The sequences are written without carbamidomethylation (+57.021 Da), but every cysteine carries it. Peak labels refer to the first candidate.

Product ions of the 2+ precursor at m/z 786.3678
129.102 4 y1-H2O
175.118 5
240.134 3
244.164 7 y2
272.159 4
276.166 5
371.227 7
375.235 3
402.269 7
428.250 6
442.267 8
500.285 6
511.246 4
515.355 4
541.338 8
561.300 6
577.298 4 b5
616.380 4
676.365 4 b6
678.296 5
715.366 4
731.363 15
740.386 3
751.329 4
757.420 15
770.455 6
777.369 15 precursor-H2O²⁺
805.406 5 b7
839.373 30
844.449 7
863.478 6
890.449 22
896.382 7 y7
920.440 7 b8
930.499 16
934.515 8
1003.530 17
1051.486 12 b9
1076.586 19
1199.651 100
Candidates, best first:
- KGYDLVEDMYNPK | 90%
PTMs: none; Molecular formula: C70H106N16O23S; Calculated monoisotopic mass: 1570.7337 Da; Cleavages seen: 6 of 12; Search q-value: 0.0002; Measured neutral mass: 1570.721 Da; Stretches of unproven order: K1-L5, Y10-N11, P12-K13

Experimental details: Organism of origin: Polytomella sp. SAG 198.80. Sample conditions: strain: SAG 198.80; material: cells; medium: HAP medium with acetate (1 gC/L); time: exponential growth phase. The proteins were cleaved with trypsin. Instrument of acquisition: Q Exactive HF.